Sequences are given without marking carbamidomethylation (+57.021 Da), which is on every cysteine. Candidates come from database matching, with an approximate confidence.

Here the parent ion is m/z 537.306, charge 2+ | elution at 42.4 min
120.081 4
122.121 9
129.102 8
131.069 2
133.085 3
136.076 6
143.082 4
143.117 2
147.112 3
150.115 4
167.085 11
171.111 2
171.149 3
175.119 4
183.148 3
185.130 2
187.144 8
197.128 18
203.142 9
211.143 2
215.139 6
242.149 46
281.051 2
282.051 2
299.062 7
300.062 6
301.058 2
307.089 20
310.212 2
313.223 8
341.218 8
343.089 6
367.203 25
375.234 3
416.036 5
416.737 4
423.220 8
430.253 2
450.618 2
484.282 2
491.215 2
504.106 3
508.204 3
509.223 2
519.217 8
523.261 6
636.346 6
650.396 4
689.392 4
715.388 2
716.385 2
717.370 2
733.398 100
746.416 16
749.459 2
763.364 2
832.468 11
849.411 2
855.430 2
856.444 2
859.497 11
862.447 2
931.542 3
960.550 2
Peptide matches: {"AAVVPLGTW(kyn)R": "high, 85%"}
Mods: oxidation to kynurenine on W9; Share of listed intensity explained: 54%; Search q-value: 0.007; Protein match: 3-beta-hydroxysteroid-Delta(8),Delta(7)-isomerase (EBP, Q15125); Position in protein: 53-62; Taxon: Homo sapiens; Observed mass: 1072.597 Da; Order taken from the database: G7-W9
Peak identities: {"y6+": 733.40, "b3+": 242.15, "y6++": 367.20, "int(VP)": 197.13, "y7+": 832.47, "b4+": 341.22, "a4+": 313.22, "y4+": 523.26, "y5+": 636.35, "y1+": 175.12, "y7++": 416.74, "b2+": 143.08, "int(PL-CO)": 183.15, "y8+": 931.54, "int(PL)": 211.14, "int(VPL)": 310.21, "int(AV-CO)": 143.12, "int(AV)": 171.11, "y6-H2O+": 715.39}

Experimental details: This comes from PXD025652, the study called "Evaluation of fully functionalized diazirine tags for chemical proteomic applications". Derived from Homo sapiens. The enzyme used for digestion was trypsin. Recorded with HCD fragmentation (instrument: Orbitrap Fusion Lumos).